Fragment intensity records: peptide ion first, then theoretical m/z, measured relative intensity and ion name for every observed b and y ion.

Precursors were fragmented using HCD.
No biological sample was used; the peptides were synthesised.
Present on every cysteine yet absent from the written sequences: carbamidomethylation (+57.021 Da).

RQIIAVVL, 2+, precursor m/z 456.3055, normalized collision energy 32
132.102 20 y1
231.170 17 y2
256.171 3 b4(2+)
291.690 4 b5(2+)
398.251 5 b3
511.335 9 b4
582.372 67 b5
681.441 100 b6
780.509 21 b7

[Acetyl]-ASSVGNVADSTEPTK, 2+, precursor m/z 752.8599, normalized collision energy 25
147.113 6 y1
201.087 3 b2
248.160 2 y2
288.119 17 b3
345.213 53 y3
387.187 25 b4
444.209 13 b5
474.256 8 y4
558.252 7 b6
575.304 5 y5
609.304 4 y12(2+)
652.820 5 y13(2+)
657.320 39 b7
662.336 13 y6
696.336 6 y14(2+)
728.357 4 b8
777.362 18 y7
848.400 73 y8
930.416 3 b10
947.468 15 y9
1061.511 17 y10
1118.532 100 y11
1217.601 10 y12

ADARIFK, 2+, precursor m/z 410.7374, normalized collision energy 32
147.113 60 y1
187.071 25 b2
207.608 6 b4(2+)
258.108 4 b3
294.181 26 y2
317.705 100 y5(2+)
375.219 17 y6(2+)
407.265 7 y3
414.210 82 b4
527.294 49 b5
563.366 13 y4
634.404 71 y5
674.362 39 b6
749.430 77 y6

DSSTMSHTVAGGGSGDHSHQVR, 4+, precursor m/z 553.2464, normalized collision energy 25
203.066 15 b2
379.511 2 y11(3+)
382.202 2 y6(2+)
398.518 4 y12(3+)
422.197 11 y13(3+)
424.166 2 b8(2+)
509.219 2 b10(2+)
511.742 2 y9(2+)
534.589 4 y16(3+)
540.253 8 y10(2+)
563.600 15 y17(3+)
568.763 11 y11(2+)
597.274 35 y12(2+)
607.280 25 y18(3+)
626.337 2 y5
632.792 49 y13(2+)
640.963 34 y19(3+)
669.973 100 y20(3+)
682.327 5 y14(2+)
698.984 5 y21(3+)
732.851 5 y15(2+)
801.380 2 y16(2+)
844.896 2 y17(2+)
847.325 3 b8
946.393 3 b9

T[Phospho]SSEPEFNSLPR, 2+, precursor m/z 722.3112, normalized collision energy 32
175.119 2 y1
269.053 2 b2
272.172 17 y2
385.256 3 y3
472.288 6 y4
480.251 25 y8(2+)
544.772 1 y9(2+)
586.331 10 y5
733.399 15 y6
862.442 8 y7
959.495 100 y8
1088.537 20 y9
1175.569 3 y10
1262.601 1 y11

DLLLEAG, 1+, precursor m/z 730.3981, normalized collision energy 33
147.076 4 y2
229.118 30 b2
276.119 6 y3
342.202 100 b3
389.203 13 y4
455.286 34 b4
502.287 6 y5
584.329 35 b5
655.366 21 b6

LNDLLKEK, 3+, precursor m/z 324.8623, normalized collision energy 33
147.113 66 y1
228.134 10 b2
259.171 5 y4(2+)
276.155 88 y2
315.713 12 y5(2+)
343.161 52 b3
373.226 10 y6(2+)
404.250 92 y3
517.334 100 y4
630.419 36 y5
745.445 24 y6

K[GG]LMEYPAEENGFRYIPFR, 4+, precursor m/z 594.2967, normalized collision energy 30
175.119 6 y1
356.229 5 b2
419.240 10 y3
438.718 3 b6(2+)
487.270 6 b3
528.293 5 y8(2+)
532.604 63 y13(3+)
585.314 16 y9(2+)
586.958 3 y14(3+)
616.312 32 b4
649.836 27 y10(2+)
695.388 2 y5
714.357 78 y11(2+)
749.875 88 y12(2+)
779.376 41 b5
798.402 100 y13(2+)
879.934 5 y14(2+)
947.466 2 b7

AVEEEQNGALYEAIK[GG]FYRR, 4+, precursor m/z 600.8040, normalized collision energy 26
171.113 23 b2
175.119 2 y1
300.155 5 b3
442.248 2 y5(2+)
453.910 7 y9(3+)
491.605 5 y10(3+)
498.791 5 y6(2+)
515.284 2 y11(3+)
534.309 15 y7(2+)
558.241 5 b5
572.306 2 y13(3+)
598.830 35 y8(2+)
680.362 100 y9(2+)
686.299 4 b6
736.904 81 y10(2+)
744.034 2 y17(3+)
772.423 24 y11(2+)
800.933 40 y12(2+)
857.364 10 b8
857.955 31 y13(2+)
921.984 8 y14(2+)
928.401 8 b9
986.505 5 y15(2+)
1041.485 2 b10

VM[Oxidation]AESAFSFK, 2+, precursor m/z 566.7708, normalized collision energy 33
147.113 34 y1
247.111 25 b2
294.181 20 y2
318.148 9 b3
381.213 30 y3
517.237 7 y9(2+)
528.282 20 y4
599.319 12 y5
686.351 35 y6
815.393 28 y7
886.430 100 y8
1033.466 13 y9